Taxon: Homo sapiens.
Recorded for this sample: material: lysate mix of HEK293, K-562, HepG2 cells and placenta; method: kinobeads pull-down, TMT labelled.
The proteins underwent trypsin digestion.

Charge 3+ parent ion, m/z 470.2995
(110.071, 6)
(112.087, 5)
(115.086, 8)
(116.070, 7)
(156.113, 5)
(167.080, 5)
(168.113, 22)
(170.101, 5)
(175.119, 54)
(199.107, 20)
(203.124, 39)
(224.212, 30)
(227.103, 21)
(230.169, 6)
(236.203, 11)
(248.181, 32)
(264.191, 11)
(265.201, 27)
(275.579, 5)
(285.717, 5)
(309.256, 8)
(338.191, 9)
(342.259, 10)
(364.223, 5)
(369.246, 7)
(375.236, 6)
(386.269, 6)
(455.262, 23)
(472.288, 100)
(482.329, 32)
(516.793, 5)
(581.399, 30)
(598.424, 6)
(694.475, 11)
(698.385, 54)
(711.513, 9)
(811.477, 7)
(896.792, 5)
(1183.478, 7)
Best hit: [TMT6plex]-RIVLPEPSIR
Reliability: 0.99
Modifications: a TMT 6/10/11-plex tag on the N-terminus | Monoisotopic mass: 1407.8765 Da | Share of listed intensity explained: 59% | Bond coverage: 6 of 9 | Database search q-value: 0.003 | Stretches of unproven order: I2-V3, P5-E6, S8-I9
Peaks accounted for: {"y1": 175.119, "y3": 375.236, "y4": 472.288, "y6": 698.385, "y7": 811.477, "b1": 386.269, "b3": 598.424, "b4": 711.513, "y4-NH3": 455.262, "b2-NH3": 482.329, "b3-NH3": 581.399, "b4-NH3": 694.475, "int PE-CO": 199.107, "int PE": 227.103, "R-NH3 immonium": 112.087, "intact tag": 230.169}